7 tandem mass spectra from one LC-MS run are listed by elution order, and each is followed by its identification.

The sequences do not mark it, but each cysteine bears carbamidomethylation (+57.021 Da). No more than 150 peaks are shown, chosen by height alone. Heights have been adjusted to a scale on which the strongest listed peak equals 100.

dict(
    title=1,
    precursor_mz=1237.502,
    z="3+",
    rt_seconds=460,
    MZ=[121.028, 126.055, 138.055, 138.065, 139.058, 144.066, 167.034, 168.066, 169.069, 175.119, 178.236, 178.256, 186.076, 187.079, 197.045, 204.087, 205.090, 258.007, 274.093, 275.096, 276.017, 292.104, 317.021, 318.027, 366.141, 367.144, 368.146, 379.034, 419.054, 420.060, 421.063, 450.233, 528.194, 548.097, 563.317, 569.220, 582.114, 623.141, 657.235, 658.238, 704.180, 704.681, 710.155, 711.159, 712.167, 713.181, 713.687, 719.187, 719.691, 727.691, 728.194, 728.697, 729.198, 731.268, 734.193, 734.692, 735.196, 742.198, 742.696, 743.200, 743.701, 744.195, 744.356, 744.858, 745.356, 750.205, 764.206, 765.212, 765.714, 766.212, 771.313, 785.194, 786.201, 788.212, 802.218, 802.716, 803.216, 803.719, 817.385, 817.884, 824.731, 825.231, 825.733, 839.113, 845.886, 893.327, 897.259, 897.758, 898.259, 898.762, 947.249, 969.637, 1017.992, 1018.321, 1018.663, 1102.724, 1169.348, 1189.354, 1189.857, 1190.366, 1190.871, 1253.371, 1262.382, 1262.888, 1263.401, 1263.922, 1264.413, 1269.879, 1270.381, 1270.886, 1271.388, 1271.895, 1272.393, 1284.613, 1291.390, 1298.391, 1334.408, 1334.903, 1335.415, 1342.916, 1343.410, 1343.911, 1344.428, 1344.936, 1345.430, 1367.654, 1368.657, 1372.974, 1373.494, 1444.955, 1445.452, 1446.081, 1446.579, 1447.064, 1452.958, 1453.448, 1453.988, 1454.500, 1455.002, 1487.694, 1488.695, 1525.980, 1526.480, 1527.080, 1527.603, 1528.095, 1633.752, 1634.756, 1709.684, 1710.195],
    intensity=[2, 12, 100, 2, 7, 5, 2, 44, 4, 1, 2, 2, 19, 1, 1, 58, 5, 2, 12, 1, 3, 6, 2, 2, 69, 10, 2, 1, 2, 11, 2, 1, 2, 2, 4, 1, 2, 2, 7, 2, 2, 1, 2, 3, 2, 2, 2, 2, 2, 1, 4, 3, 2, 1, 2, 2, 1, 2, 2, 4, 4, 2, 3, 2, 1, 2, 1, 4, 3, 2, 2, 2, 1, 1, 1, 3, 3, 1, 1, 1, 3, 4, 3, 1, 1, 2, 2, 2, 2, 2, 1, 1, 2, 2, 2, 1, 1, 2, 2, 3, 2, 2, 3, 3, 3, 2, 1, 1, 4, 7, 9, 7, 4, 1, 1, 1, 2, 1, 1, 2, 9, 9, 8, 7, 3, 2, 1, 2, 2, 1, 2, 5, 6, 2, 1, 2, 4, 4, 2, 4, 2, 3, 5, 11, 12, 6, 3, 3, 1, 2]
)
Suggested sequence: YKN[Glycan:HexNAc5Hex6Fuc1NeuAc1]NSDISSTR at M+1
Confidence: probable
Other contenders: none found
Molecular formula: C145H237N23O88; Share of listed intensity explained: 54%; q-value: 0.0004; Protein's organism: Homo sapiens; Measured neutral mass: 3709.484 Da (M+1 peak); Order taken from the database: Y1-D6, S8-T10
What each peak is: HexNAc fragment 138.055 | HexNAc fragment isotope 139.058 | HexNAc fragment 144.066 | HexNAc-2H2O 168.066 | HexNAc-2H2O isotope 169.069 | y1 175.119 | HexNAc-H2O 186.076 | HexNAc-H2O isotope 187.079 | HexNAc 204.087 | HexNAc isotope 205.090 | NeuAc-H2O 274.093 | NeuAc-H2O isotope 275.096 | NeuAc 292.104 | HexHexNAc 366.141 | HexHexNAc isotope 367.144 | HexHexNAc 2nd isotope 368.146 | y4 450.233 | Hex2HexNAc 528.194 | y5 563.317 | HexHexNAcNeuAc 657.235 | HexHexNAcNeuAc isotope 658.238 | Y1++ 744.356 | Y1++ isotope 744.858 | Y1++ 2nd isotope 745.356 | b7-H2O 817.385 | Y2++ 845.886 | Y0 1284.613 | Y1 1487.694 | Y1 isotope 1488.695 | Y1+Fuc 1633.752 | Y1+Fuc isotope 1634.756

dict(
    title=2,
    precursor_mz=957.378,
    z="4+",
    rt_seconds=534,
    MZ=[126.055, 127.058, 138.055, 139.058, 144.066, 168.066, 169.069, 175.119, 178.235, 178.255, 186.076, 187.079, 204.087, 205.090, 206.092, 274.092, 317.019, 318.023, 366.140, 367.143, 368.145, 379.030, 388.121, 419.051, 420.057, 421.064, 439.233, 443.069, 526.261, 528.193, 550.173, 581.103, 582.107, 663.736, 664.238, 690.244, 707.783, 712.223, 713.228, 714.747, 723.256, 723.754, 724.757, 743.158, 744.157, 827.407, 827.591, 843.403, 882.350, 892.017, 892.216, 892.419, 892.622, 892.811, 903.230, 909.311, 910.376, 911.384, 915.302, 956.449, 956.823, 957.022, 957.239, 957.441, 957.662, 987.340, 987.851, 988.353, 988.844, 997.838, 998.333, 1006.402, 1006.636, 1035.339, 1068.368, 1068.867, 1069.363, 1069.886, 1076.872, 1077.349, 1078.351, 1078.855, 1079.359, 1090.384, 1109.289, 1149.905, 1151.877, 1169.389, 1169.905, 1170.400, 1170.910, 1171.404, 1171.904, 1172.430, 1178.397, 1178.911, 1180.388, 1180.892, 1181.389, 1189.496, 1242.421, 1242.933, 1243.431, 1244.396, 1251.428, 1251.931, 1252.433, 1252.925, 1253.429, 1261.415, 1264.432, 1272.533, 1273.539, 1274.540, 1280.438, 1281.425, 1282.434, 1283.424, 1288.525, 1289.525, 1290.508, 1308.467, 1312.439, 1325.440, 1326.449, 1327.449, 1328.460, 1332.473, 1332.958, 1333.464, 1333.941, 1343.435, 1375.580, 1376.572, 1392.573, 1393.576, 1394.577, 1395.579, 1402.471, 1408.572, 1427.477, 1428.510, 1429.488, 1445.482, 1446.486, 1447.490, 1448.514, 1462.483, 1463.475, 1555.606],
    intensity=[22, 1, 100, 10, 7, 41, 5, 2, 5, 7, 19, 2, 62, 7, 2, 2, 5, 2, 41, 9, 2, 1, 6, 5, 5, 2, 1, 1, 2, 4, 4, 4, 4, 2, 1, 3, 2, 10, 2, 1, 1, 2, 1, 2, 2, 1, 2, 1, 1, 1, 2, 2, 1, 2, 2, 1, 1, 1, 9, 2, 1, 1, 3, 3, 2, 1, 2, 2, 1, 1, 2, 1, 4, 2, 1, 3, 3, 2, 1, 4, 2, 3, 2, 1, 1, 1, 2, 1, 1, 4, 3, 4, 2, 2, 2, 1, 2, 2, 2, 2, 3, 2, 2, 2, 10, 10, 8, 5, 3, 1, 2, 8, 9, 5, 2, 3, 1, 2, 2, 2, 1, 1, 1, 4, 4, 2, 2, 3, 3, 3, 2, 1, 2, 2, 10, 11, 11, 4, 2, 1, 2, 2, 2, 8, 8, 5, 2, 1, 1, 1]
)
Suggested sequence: EEQYNSTYR plus an N-glycan near 2637 Da; its composition is open
Confidence: probable
Other contenders: none found
Measured neutral mass: 3825.483 Da
What each peak is: HexNAc fragment 138.055 | HexNAc fragment isotope 139.058 | HexNAc fragment 144.066 | HexNAc-2H2O 168.066 | HexNAc-2H2O isotope 169.069 | y1 175.119 | HexNAc-H2O 186.076 | HexNAc-H2O isotope 187.079 | HexNAc 204.087 | HexNAc isotope 205.090 | HexNAc 2nd isotope 206.092 | NeuAc-H2O 274.092 | HexHexNAc 366.140 | HexHexNAc isotope 367.143 | HexHexNAc 2nd isotope 368.145 | y3 439.233 | y4 526.261 | Hex2HexNAc 528.193 | Y0 1189.496 | Y1 1392.573 | Y1 isotope 1393.576 | Y1 2nd isotope 1394.577 | Y1 3rd isotope 1395.579

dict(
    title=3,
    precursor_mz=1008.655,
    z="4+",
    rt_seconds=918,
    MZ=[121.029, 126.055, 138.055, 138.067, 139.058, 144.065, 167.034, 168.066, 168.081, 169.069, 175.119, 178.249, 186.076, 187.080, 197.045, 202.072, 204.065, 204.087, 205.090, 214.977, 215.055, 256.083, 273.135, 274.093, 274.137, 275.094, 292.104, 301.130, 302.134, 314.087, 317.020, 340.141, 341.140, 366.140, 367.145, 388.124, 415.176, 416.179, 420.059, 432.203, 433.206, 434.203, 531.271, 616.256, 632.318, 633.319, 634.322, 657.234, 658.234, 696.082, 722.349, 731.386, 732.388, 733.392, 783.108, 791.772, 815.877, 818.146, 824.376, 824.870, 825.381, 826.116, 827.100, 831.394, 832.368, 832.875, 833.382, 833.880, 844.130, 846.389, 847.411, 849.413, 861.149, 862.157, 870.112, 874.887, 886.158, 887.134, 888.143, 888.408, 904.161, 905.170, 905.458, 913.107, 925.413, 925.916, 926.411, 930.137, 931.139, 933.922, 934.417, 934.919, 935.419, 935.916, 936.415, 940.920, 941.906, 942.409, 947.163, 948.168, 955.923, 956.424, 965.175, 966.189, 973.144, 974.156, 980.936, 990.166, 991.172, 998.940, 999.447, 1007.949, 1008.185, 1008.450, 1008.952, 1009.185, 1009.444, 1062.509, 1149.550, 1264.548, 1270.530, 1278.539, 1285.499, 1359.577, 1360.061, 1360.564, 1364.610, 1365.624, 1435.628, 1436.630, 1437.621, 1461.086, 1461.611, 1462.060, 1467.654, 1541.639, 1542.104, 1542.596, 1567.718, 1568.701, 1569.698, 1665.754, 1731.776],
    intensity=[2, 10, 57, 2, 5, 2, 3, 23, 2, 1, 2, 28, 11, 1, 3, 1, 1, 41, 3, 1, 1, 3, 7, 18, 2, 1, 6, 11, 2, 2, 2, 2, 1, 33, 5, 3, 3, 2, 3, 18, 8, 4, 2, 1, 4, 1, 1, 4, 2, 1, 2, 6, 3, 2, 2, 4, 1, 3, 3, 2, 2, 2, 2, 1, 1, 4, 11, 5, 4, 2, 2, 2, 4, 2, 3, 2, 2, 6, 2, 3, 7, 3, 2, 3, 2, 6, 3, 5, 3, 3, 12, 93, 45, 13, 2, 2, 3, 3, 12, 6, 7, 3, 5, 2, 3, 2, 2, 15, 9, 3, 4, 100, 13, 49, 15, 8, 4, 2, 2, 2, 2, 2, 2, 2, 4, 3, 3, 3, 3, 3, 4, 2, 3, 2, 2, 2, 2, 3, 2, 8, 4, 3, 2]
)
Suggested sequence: HYTN[Glycan:HexNAc4Hex6NeuAc2]SSQDVTVPCR at M+1
Confidence: probable
Other contenders: none found
Molecular formula: C158H252N28O91S; Share of listed intensity explained: 31%; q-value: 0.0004; Measured neutral mass: 4030.591 Da (M+1 peak); Order taken from the database: H1-Y2, T3-D8
What each peak is: HexNAc fragment 138.055 | HexNAc fragment isotope 139.058 | HexNAc fragment 144.065 | HexNAc-2H2O 168.066 | y2++ 168.081 | HexNAc-2H2O isotope 169.069 | y1 175.119 | HexNAc-H2O 186.076 | HexNAc-H2O isotope 187.080 | HexNAc 204.087 | HexNAc isotope 205.090 | a2 273.135 | NeuAc-H2O 274.093 | a2 isotope 274.137 | NeuAc-H2O isotope 275.094 | NeuAc 292.104 | b2 301.130 | b2 isotope 302.134 | HexHexNAc 366.140 | HexHexNAc isotope 367.145 | y3-NH3 415.176 | y3 432.203 | y3 isotope 433.206 | y4 531.271 | y5 632.318 | y5 isotope 633.319 | HexHexNAcNeuAc 657.234 | HexHexNAcNeuAc isotope 658.234 | y6 731.386 | y6 isotope 732.388 | y6 2nd isotope 733.392 | Y1++ 933.922 | Y1++ isotope 934.417 | Y5++ 1278.539

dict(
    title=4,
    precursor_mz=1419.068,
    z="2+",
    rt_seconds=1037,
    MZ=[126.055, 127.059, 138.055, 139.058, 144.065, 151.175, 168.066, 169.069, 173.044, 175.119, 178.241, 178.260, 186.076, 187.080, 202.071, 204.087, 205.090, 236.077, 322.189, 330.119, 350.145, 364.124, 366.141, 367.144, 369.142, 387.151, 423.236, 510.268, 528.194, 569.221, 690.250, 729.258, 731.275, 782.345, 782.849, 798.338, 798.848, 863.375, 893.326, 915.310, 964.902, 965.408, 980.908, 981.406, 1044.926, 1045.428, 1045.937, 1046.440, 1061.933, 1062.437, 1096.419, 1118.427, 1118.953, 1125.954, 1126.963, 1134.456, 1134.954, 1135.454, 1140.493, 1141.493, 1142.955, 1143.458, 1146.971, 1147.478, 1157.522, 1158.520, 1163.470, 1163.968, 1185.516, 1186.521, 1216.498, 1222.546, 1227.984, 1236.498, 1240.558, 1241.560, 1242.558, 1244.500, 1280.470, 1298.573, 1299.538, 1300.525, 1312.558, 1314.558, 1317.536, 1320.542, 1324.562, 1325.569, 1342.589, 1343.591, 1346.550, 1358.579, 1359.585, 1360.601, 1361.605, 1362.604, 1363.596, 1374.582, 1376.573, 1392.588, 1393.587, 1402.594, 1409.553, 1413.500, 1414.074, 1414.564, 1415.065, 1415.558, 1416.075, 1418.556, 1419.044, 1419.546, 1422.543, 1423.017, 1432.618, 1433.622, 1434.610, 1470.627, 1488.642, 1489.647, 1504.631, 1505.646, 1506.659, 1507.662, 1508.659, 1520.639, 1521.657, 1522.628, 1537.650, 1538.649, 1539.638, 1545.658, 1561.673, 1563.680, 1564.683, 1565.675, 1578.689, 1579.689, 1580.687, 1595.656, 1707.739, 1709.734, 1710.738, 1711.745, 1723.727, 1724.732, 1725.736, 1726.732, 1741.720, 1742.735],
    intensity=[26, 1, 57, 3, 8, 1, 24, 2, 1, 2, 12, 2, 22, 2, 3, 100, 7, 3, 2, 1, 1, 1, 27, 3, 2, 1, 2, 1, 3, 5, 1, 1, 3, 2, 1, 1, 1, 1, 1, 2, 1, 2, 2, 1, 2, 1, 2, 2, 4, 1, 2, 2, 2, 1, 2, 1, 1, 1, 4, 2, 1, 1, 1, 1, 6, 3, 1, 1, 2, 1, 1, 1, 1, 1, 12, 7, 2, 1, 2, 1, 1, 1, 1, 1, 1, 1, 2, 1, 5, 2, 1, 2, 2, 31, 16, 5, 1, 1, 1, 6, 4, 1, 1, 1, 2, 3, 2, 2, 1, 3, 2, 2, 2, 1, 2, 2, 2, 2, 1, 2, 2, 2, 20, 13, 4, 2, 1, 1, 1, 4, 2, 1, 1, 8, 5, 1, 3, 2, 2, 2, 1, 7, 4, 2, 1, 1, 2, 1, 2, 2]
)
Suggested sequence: EEQFNSTFR, glycosylated (about 1679 Da of glycan, composition uncertain), taking the precursor as the M+1 isotope peak
Confidence: probable
Other contenders: none found
Measured neutral mass: 2836.121 Da
What each peak is: HexNAc fragment 138.055 | HexNAc fragment isotope 139.058 | HexNAc fragment 144.065 | HexNAc-2H2O 168.066 | HexNAc-2H2O isotope 169.069 | y1 175.119 | HexNAc-H2O 186.076 | HexNAc-H2O isotope 187.080 | HexNAc 204.087 | HexNAc isotope 205.090 | y2 322.189 | HexHexNAc 366.141 | HexHexNAc isotope 367.144 | b3-H2O 369.142 | b3 387.151 | y3 423.236 | y4 510.268 | Hex2HexNAc 528.194 | Y2++ 782.345 | Y2++ isotope 782.849 | Y3++ 863.375 | Y0 1157.522 | Y0 isotope 1158.520 | Y1 1360.601 | Y1 isotope 1361.605 | Y1 2nd isotope 1362.604 | Y1 3rd isotope 1363.596 | Y1+Fuc 1506.659 | Y1+Fuc isotope 1507.662 | Y1+Fuc 2nd isotope 1508.659 | Y2 1563.680 | Y2 isotope 1564.683 | Y2 2nd isotope 1565.675 | Y2+Fuc 1709.734 | Y2+Fuc isotope 1710.738 | Y2+Fuc 2nd isotope 1711.745 | Y3 1725.736 | Y3 isotope 1726.732

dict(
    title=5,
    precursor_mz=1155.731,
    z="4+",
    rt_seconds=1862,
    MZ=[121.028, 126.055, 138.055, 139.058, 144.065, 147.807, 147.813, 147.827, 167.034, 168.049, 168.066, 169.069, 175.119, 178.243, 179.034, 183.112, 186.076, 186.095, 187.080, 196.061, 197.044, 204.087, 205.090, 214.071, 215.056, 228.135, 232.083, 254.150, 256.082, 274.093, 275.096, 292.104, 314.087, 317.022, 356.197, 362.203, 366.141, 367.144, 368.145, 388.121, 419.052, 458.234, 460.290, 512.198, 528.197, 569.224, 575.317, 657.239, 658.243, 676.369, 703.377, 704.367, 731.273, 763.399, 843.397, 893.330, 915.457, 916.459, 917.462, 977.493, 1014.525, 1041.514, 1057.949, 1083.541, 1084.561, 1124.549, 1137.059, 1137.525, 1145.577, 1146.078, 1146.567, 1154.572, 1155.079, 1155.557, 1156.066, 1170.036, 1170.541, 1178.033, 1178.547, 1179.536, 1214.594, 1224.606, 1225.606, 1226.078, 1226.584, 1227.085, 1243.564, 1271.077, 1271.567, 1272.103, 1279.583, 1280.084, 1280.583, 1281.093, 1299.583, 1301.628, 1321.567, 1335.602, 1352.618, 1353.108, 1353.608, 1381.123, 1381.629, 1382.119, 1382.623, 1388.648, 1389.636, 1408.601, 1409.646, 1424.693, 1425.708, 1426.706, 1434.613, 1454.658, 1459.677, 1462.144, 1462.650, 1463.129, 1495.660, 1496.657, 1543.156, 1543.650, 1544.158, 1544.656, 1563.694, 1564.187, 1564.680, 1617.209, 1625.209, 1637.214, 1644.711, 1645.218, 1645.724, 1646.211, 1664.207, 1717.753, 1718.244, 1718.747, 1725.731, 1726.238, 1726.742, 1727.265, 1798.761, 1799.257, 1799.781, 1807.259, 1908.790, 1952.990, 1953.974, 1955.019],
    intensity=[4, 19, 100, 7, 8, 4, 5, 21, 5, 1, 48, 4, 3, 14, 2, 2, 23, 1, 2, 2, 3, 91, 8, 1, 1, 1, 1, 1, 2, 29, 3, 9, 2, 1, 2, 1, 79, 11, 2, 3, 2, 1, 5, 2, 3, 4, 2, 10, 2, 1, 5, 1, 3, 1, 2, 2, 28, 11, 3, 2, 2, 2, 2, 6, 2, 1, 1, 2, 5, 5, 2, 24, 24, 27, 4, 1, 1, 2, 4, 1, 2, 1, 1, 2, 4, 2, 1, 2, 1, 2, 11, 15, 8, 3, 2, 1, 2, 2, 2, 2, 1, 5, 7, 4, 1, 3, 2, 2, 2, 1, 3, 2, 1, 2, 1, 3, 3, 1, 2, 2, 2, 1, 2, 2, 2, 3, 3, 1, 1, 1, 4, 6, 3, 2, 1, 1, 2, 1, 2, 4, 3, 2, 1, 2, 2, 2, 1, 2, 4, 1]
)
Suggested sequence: GLTFQQN[Glycan:HexNAc5Hex5Fuc1NeuAc1]ASSM[Oxidation]CVPDQDTAIR at M+2
Confidence: probable
Other contenders: none found
Molecular formula: C183H297N35O98S2; Share of listed intensity explained: 62%; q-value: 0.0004; Measured neutral mass: 4618.895 Da (M+2 peak); Order taken from the database: G1-A8, S9-C12, P14-D15, T18-I20
What each peak is: HexNAc fragment 138.055 | HexNAc fragment isotope 139.058 | HexNAc fragment 144.065 | HexNAc-2H2O 168.066 | HexNAc-2H2O isotope 169.069 | y1 175.119 | HexNAc-H2O 186.076 | HexNAc-H2O isotope 187.080 | HexNAc 204.087 | HexNAc isotope 205.090 | b3-H2O 254.150 | NeuAc-H2O 274.093 | NeuAc-H2O isotope 275.096 | NeuAc 292.104 | HexHexNAc 366.141 | HexHexNAc isotope 367.144 | HexHexNAc 2nd isotope 368.145 | y8++ 458.234 | y4 460.290 | HexHexNAcFuc 512.198 | Hex2HexNAc 528.197 | y5 575.317 | HexHexNAcNeuAc 657.239 | HexHexNAcNeuAc isotope 658.243 | y6 703.377 | b8-NH3 843.397 | y8 915.457 | y8 isotope 916.459 | y8 2nd isotope 917.462 | y9 1014.525 | Y0++ 1178.033 | Y1++ 1279.583 | Y1++ isotope 1280.084 | Y1++ 2nd isotope 1280.583 | Y1++ 3rd isotope 1281.093 | Y1+Fuc++ 1352.618 | Y1+Fuc++ isotope 1353.108 | Y1+Fuc++ 2nd isotope 1353.608 | Y2++ 1381.123 | Y2++ isotope 1381.629 | Y2++ 2nd isotope 1382.119 | Y2++ 3rd isotope 1382.623 | Y3++ 1462.144 | Y3++ isotope 1462.650 | y13 1495.660 | y13 isotope 1496.657

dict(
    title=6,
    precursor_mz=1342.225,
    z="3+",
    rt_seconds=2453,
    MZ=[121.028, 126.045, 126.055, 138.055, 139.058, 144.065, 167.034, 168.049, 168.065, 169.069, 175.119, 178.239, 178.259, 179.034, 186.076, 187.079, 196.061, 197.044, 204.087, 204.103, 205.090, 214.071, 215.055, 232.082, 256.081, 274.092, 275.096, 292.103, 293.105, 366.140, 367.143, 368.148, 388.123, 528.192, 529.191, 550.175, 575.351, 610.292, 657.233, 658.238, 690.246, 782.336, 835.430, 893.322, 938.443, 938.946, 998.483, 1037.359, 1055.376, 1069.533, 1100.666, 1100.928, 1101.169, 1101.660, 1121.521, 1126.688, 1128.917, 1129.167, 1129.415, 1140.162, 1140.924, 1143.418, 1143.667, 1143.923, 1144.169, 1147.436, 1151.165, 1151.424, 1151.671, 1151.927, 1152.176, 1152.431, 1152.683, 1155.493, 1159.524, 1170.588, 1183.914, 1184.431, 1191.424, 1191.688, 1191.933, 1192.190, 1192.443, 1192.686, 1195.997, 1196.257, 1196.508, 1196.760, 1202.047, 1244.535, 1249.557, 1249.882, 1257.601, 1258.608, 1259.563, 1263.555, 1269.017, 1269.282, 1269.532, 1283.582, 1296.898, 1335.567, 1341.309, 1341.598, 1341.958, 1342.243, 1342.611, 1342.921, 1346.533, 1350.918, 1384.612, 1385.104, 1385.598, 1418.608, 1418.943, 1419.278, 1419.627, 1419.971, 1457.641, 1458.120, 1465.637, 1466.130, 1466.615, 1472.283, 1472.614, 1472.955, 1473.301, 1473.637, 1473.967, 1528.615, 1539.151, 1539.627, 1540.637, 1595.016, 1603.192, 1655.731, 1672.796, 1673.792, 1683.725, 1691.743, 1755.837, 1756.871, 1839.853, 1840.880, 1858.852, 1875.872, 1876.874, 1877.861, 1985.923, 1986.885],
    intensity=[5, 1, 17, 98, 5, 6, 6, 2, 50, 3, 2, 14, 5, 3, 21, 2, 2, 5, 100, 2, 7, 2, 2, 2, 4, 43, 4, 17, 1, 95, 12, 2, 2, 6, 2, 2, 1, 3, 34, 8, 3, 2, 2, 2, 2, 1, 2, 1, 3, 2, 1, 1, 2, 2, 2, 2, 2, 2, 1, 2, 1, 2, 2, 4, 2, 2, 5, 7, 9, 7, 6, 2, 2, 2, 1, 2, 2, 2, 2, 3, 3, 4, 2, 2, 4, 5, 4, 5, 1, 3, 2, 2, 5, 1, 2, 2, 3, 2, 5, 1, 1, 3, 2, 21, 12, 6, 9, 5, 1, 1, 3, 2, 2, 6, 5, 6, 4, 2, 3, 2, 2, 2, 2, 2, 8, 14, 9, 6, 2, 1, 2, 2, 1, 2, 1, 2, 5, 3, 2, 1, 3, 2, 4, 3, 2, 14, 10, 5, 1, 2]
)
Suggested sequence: NTSISTAYMELSSLR plus an N-glycan near 2352 Da; its composition is open
Confidence: probable
Other contenders: none found
Measured neutral mass: 4023.653 Da
What each peak is: HexNAc fragment 138.055 | HexNAc fragment isotope 139.058 | HexNAc fragment 144.065 | HexNAc-2H2O 168.065 | HexNAc-2H2O isotope 169.069 | y1 175.119 | HexNAc-H2O 186.076 | HexNAc-H2O isotope 187.079 | HexNAc 204.087 | HexNAc isotope 205.090 | NeuAc-H2O 274.092 | NeuAc-H2O isotope 275.096 | NeuAc 292.103 | NeuAc isotope 293.105 | HexHexNAc 366.140 | HexHexNAc isotope 367.143 | HexHexNAc 2nd isotope 368.148 | Hex2HexNAc 528.192 | Hex2HexNAc isotope 529.191 | y5 575.351 | HexHexNAcNeuAc 657.233 | HexHexNAcNeuAc isotope 658.238 | y7 835.430 | Y1++ 938.443 | Y1++ isotope 938.946 | y8 998.483 | y9 1069.533 | y10 1170.588 | Y4++ 1202.047 | y11 1257.601 | y11 isotope 1258.608 | Y0 1672.796 | Y0 isotope 1673.792 | Y1 1875.872 | Y1 isotope 1876.874

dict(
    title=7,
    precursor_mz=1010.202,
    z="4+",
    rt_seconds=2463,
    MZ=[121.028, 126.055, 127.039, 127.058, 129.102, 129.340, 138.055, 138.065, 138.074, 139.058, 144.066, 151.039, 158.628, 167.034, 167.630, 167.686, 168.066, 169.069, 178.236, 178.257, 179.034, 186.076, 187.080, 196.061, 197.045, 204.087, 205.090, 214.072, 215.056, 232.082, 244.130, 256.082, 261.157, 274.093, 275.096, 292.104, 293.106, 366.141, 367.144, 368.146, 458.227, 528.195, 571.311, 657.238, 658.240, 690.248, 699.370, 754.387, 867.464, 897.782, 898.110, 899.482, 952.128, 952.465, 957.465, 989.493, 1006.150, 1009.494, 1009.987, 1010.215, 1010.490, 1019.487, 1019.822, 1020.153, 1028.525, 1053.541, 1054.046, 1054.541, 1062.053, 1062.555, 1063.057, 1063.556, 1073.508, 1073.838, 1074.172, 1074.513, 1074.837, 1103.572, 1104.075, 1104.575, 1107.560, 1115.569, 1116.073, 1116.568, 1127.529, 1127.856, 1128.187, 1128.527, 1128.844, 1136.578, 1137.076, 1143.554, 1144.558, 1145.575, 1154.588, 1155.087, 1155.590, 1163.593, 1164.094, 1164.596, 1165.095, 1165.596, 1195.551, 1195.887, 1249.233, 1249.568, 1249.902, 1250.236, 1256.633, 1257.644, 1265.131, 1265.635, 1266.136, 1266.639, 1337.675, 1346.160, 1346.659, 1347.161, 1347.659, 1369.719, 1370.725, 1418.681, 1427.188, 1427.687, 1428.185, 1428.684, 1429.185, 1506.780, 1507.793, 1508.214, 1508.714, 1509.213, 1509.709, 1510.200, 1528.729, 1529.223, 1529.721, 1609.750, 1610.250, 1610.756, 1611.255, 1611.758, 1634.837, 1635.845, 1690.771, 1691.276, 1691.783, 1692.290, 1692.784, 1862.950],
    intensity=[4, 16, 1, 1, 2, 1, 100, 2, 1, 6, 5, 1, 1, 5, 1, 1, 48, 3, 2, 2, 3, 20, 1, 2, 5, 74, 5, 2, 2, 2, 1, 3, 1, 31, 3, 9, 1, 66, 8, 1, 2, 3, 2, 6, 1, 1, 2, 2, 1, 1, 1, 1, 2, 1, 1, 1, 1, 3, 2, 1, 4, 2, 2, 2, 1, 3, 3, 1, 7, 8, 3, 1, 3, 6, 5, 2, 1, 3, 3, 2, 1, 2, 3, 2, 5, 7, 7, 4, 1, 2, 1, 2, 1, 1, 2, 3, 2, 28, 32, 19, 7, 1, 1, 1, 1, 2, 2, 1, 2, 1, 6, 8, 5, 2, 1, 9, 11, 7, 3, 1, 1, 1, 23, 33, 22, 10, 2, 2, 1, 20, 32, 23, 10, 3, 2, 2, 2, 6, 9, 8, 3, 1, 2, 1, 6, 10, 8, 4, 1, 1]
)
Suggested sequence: VDKDLQSLEDILHQVEN[Glycan:HexNAc4Hex5NeuAc1]K at M+1
Confidence: probable
Other contenders: none found
Molecular formula: C164H270N30O86; Share of listed intensity explained: 76%; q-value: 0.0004; Protein's organism: Homo sapiens; Measured neutral mass: 4036.779 Da (M+1 peak); Order taken from the database: V1-D4, S7-E9, V15-K18
What each peak is: y1-H2O 129.102 | HexNAc fragment 138.055 | HexNAc fragment isotope 139.058 | HexNAc fragment 144.066 | HexNAc-2H2O 168.066 | HexNAc-2H2O isotope 169.069 | HexNAc-H2O 186.076 | HexNAc-H2O isotope 187.080 | HexNAc 204.087 | HexNAc isotope 205.090 | y2-NH3 244.130 | NeuAc-H2O 274.093 | NeuAc-H2O isotope 275.096 | NeuAc 292.104 | NeuAc isotope 293.106 | HexHexNAc 366.141 | HexHexNAc isotope 367.144 | HexHexNAc 2nd isotope 368.146 | b4 458.227 | Hex2HexNAc 528.195 | b5 571.311 | HexHexNAcNeuAc 657.238 | HexHexNAcNeuAc isotope 658.240 | b6 699.370 | y6 754.387 | y7 867.464 | b9 1028.525 | Y0++ 1062.053 | Y0++ isotope 1062.555 | Y0++ 2nd isotope 1063.057 | Y0++ 3rd isotope 1063.556 | b10 1143.554 | b10 isotope 1144.558 | Y1++ 1163.593 | Y1++ isotope 1164.094 | Y1++ 2nd isotope 1164.596 | Y1++ 3rd isotope 1165.095 | b11 1256.633 | b11 isotope 1257.644 | Y2++ 1265.131 | Y2++ isotope 1265.635 | Y2++ 2nd isotope 1266.136 | Y2++ 3rd isotope 1266.639 | Y3++ 1346.160 | Y3++ isotope 1346.659 | Y3++ 2nd isotope 1347.161 | Y3++ 3rd isotope 1347.659 | b12 1369.719 | b12 isotope 1370.725 | Y4++ 1427.188 | Y4++ isotope 1427.687 | Y4++ 2nd isotope 1428.185 | Y4++ 3rd isotope 1428.684 | b13 1506.780 | b13 isotope 1507.793 | Y5++ 1508.214 | Y5++ isotope 1508.714 | Y5++ 2nd isotope 1509.213 | Y5++ 3rd isotope 1509.709 | b14 1634.837 | b14 isotope 1635.845

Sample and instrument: Sampled organism(s): Homo sapiens. Sample details: material: blood plasma, purified IgG; clinical group: benign prostatic hyperplasia; extract: HILIC N-glycopeptide enrichment. Cleaved with trypsin. Acquisition details: instrument Orbitrap Fusion Lumos, fragmentation HCD.